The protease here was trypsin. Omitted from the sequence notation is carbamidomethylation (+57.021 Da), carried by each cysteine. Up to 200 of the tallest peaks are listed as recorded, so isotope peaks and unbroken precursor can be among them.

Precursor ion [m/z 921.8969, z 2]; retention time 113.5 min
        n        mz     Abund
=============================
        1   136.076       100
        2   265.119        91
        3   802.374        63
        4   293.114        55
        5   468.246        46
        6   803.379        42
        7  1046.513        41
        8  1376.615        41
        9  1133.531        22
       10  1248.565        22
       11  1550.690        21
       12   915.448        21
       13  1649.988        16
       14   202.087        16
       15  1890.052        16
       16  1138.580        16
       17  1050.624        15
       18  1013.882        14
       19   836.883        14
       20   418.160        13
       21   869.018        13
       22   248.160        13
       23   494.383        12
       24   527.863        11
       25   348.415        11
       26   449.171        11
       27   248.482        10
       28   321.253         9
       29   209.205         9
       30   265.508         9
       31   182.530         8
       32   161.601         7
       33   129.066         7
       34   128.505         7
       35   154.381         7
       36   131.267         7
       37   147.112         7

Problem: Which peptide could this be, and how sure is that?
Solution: {"YESSGADSMINGYGYTK": "99%"}

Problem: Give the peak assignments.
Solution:
136.076	immonium Y
265.119	a2
802.374	y7
293.114	b2
468.246	y4
803.379	y7 13C
1046.513	y9
1376.615	y13
1133.531	y10
1248.565	y11
1550.690	y15
915.448	y8
248.160	y2
449.171	b4-H2O
129.066	internal GA
147.112	y1

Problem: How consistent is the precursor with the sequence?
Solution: +0.8 ppm, based on a calculated m/z of 921.8962.